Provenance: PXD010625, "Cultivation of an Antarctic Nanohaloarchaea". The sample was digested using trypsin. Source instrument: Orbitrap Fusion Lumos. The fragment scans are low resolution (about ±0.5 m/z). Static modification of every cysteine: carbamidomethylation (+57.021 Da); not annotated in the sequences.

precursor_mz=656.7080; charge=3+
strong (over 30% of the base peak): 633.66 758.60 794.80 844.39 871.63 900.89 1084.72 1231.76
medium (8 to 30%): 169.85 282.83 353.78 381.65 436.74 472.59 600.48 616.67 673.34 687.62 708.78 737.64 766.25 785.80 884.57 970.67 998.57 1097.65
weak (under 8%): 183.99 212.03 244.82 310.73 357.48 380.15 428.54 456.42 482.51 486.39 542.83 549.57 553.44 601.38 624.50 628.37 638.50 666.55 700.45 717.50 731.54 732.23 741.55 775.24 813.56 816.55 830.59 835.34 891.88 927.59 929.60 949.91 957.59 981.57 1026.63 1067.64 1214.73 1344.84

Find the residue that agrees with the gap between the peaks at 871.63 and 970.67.
Difference 99.04, in line with valine (V) (residue mass 99.07).

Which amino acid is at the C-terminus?
R = arginine.

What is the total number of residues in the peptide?
19 residues long.

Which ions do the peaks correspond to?
600.48 is y5+; 687.62 is y6+ +S; 758.60 is y7+ +A; 871.63 is y8+ +I; 436.74 is y8++; 970.67 is y9+ +V; 1084.72 is y10+ +N; 542.83 is y10++; 1231.76 is y11+ +F; 616.67 is y11++; 1344.84 is y12+ +L; 673.34 is y12++; 708.78 is y13++ +A; 766.25 is y14++ +D; 794.80 is y15++ +G; 844.39 is y16++ +V; 900.89 is y17++ +L; 553.44 is b6+; 624.50 is b7+ +A; 737.64 is b8+ +L; 884.57 is b9+ +F; 998.57 is b10+ +N; 1097.65 is b11+ +V; 549.57 is b11++; 741.55 is y7-NH3+; 1214.73 is y11-NH3+; 785.80 is y15-H2O++; 981.57 is b10-NH3+; 601.38 is y5+ M+1

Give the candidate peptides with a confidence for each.
#1 APLVGDALFNVIASKPSIR (confidence 0.90)

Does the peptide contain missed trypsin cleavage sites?
None.

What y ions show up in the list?
y5, y6, y7, y8, y9, y10, y11, y12, y13, y14, y15, y16 and y17.